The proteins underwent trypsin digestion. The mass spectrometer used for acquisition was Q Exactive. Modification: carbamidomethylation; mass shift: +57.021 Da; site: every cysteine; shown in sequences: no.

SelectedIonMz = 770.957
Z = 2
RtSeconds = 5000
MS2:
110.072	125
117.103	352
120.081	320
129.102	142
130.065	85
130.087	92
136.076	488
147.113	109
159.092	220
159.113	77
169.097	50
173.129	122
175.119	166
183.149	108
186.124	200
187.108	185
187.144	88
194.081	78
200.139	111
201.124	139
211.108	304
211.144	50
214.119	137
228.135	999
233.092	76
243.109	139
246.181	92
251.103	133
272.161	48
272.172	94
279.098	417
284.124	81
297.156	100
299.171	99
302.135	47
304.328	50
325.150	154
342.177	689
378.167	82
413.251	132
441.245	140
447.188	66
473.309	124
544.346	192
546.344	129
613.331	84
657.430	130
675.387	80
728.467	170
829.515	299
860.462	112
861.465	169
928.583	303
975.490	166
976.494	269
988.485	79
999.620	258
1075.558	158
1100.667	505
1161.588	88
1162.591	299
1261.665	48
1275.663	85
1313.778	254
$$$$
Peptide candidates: {"VQNVTAVTAIANIVK": "99%"}
Modified residues: none; Formula: C68H121N19O21; Bonds covered: 12 of 14; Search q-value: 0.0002
Identified fragments: b2 228.135, b3 342.177, y11 1100.667, b2-NH3 211.108, y9 928.583, y8 829.515, y10 999.620, y13 1313.778, internal NV-CO 186.124, y5 544.346, y7 728.467, b3-NH3 325.150, y1-H2O 129.102, b4 441.245, internal VT 201.124, internal QN 243.109, internal NV 214.119, a4 413.251, y6 657.430, y4 473.309, internal VT-CO 173.129, a2 200.139, y1 147.113, internal IAN 299.171, y2 246.181, y1-NH3 130.087, b6 613.331, internal VTA 272.161